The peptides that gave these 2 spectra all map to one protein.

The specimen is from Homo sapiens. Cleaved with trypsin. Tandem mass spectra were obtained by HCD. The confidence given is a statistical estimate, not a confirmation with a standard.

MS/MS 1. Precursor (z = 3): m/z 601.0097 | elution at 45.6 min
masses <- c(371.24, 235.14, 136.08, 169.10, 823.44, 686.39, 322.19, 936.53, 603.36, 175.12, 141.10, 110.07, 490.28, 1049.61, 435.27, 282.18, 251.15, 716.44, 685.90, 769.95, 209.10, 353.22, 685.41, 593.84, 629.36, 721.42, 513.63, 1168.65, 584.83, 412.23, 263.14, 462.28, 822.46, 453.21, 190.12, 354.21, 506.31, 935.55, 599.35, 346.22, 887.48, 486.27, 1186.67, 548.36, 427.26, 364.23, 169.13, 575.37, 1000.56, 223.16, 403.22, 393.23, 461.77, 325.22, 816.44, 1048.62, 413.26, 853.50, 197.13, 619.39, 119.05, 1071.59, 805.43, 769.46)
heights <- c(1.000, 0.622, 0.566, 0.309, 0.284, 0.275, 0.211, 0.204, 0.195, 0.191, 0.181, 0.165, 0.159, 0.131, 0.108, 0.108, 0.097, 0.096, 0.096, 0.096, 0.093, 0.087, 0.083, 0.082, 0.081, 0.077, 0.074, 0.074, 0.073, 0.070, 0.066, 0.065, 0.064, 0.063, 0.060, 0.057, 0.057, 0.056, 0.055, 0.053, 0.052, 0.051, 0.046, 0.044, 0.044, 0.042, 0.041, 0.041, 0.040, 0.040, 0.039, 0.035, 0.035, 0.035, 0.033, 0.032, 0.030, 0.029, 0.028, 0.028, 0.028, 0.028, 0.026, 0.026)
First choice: YVPAIAHLIHSLN(deam)PVR 0.99
Matched peaks: 110.07: H immonium | 136.08: Y immonium | 141.10: int(PA-CO) | 169.10: int(PA) | 169.13: int(VP-CO) | 175.12: y1 | 197.13: int(VP) | 209.10: int(AH) | 223.16: int(HL-CO) | 235.14: a2 | 251.15: int(HL) | 263.14: b2 | 282.18: int(PAI) | 322.19: int(IAH) | 353.22: int(PAIA) | 354.21: y3-NH3 | 364.23: int(HLI) | 371.24: y3 | 393.23: int(AIAH) | 403.22: y7-H2O(2+) | 412.23: y7(2+) | 435.27: int(IAHL) | 453.21: int(HSLN(deam)) | 486.27: y4 | 490.28: int(PAIAH) | 513.63: y14(3+) | 584.83: y10-H2O(2+) | 593.84: y10(2+) | 599.35: y5 | 603.36: int(PAIAHL) | 629.36: y11(2+) | 685.90: y12(2+) | 686.39: y6 | 721.42: y13(2+) | 769.95: y14(2+) | 805.43: y7-H2O | 823.44: y7 | 936.53: y8 | 1049.61: y9 | 1168.65: y10-H2O | 1186.67: y10

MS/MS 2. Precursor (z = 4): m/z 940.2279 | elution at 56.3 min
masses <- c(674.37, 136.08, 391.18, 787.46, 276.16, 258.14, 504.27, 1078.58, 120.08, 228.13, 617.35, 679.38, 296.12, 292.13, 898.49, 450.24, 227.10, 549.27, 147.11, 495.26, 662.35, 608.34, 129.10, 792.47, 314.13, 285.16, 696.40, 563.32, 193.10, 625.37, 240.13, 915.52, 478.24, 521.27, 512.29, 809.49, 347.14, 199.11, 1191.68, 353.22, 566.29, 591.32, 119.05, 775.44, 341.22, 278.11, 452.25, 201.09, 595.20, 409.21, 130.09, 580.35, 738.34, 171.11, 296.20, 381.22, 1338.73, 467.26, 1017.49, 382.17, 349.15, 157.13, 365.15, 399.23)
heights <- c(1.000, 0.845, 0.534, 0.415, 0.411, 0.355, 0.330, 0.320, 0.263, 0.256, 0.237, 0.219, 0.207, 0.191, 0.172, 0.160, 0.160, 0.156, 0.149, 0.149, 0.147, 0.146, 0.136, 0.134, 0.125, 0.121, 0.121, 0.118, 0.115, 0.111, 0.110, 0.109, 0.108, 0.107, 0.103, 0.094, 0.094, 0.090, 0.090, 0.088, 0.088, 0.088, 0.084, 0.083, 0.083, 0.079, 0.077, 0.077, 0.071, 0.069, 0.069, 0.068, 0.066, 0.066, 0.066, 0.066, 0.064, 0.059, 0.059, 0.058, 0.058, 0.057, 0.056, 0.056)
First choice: INLNGIAIGDGYSDPESIIGGYAEFLYQIGLLDEK 0.99
Matched peaks: 120.08: F immonium | 129.10: y1-H2O | 130.09: y1-NH3 | 136.08: Y immonium | 147.11: y1 | 171.11: int(GI) | 199.11: int(PE-CO) | 201.09: int(AE) | 227.10: int(PE) | 228.13: b2 | 258.14: y2-H2O | 276.16: y2 | 278.11: int(GGY) | 285.16: int(LNG) | 292.13: int(YQ) | 296.12: int(PES-H2O) | 314.13: int(PES) | 341.22: b3 | 349.15: int(GGYA) | 391.18: y3 | 495.26: b5-NH3 | 504.27: y4 | 512.29: b5 | 608.34: b6-NH3 | 617.35: y5 | 625.37: b6 | 674.37: y6 | 679.38: b7-NH3 | 696.40: b7 | 787.46: y7 | 792.47: b8-NH3 | 809.49: b8 | 898.49: y8-NH3 | 915.52: y8 | 1078.58: y9 | 1338.73: y11

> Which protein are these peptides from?
Probable serine carboxypeptidase CPVL (CPVL, Q9H3G5).

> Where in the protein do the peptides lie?
YVPAIAHLIHSLNPVR (209-224), INLNGIAIGDGYSDPESIIGGYAEFLYQIGLLDEK (228-262).

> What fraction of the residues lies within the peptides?
They account for 51 of the protein's 476 residues (11%).